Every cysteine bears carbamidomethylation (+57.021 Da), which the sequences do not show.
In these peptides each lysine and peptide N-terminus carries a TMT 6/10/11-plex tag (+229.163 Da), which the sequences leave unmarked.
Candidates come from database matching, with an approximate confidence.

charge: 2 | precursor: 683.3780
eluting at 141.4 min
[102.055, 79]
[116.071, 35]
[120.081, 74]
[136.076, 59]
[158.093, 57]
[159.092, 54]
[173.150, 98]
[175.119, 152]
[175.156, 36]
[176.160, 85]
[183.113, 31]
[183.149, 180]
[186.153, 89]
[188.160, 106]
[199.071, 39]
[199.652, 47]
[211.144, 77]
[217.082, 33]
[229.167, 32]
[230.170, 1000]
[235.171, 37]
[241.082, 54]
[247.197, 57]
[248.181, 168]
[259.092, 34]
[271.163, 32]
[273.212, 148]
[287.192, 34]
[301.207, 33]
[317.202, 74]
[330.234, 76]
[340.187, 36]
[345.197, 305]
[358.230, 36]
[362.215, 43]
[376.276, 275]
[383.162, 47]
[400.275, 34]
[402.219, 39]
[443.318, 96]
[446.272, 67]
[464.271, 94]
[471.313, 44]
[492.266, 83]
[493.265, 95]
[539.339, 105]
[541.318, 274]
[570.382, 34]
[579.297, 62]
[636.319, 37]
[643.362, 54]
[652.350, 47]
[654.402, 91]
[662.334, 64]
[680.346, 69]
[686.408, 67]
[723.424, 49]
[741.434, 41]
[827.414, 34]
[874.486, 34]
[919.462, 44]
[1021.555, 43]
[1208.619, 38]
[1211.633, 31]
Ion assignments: 120.081 is F immonium, 136.076 is Y immonium, 230.170 is tag ion, 317.202 is a1, 345.197 is b1, 376.276 is y1, 464.271 is a2, 492.266 is b2, 539.339 is y2, 579.297 is b3, 652.350 is a4, 662.334 is b4-H2O, 680.346 is b4, 686.408 is y3, 827.414 is b5, 874.486 is y5, 1021.555 is y6
ID: DFSTFYK
P(correct): 99%
Next best: none
Chemical formula: C60[13C]8H98N10[15N]2O17
Calculated monoisotopic mass: 1364.7382 Da
Cleavages seen: 6 of 6
Source protein: Uncharacterized protein (EHUX00137_LOCUS19133, R1EKI5)
Neutral mass: 1364.741 Da

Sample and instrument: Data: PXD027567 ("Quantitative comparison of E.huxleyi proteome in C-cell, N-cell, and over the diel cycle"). The sample was obtained from Emiliania huxleyi. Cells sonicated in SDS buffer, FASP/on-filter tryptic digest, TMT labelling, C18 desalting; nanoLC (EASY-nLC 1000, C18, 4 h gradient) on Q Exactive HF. Protease used: trypsin. Mass spectrometer: Q Exactive HF. Fragmentation method: HCD.